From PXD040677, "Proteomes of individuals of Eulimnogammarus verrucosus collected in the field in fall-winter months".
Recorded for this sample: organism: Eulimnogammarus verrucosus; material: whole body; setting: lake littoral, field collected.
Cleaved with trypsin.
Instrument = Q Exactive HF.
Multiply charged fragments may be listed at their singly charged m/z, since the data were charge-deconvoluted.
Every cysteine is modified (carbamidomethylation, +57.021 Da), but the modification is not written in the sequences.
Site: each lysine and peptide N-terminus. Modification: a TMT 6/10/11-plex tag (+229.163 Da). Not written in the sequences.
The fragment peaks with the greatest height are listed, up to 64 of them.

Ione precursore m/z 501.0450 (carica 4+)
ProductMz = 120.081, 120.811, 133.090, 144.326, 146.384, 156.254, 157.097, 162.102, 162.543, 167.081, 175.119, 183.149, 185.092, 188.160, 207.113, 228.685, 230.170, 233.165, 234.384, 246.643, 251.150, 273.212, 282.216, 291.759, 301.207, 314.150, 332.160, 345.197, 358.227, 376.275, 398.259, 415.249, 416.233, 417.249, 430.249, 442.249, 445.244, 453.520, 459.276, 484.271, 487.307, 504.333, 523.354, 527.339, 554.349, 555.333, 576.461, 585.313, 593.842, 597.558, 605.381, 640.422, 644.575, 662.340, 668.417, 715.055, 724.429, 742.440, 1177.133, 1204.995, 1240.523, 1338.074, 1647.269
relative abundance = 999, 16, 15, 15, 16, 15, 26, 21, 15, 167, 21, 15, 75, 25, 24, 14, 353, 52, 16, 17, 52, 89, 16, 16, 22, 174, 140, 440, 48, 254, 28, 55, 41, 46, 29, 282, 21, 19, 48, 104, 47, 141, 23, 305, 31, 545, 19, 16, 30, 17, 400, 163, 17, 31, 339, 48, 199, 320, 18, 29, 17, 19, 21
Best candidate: DPILFPSFIHTQK 0.99
Mods: only the fixed ones
Error: +0.4 ppm
Share of listed intensity explained: 82%
Bonds covered: 9 of 12
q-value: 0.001
Neutral mass: 2000.151 Da
Stretches of unproven order: P6-I9
Identified fragments: 120.08 -> imm F; 555.33 -> b3; 345.20 -> b1; 605.38 -> y3; 230.17 -> tag ion; 668.42 -> b4; 742.44 -> y4; 527.34 -> a3; 442.25 -> b2; 376.28 -> y1; 724.43 -> y4-H2O; 314.15 -> internal FPS-H2O; 167.08 -> internal PS-H2O; 640.42 -> a4; 504.33 -> y2; 332.16 -> internal FPS; 185.09 -> internal PS; 251.15 -> internal IH; 487.31 -> y2-NH3; 593.84 -> y8 2+; 157.10 -> internal PS-CO; 445.24 -> internal LFPS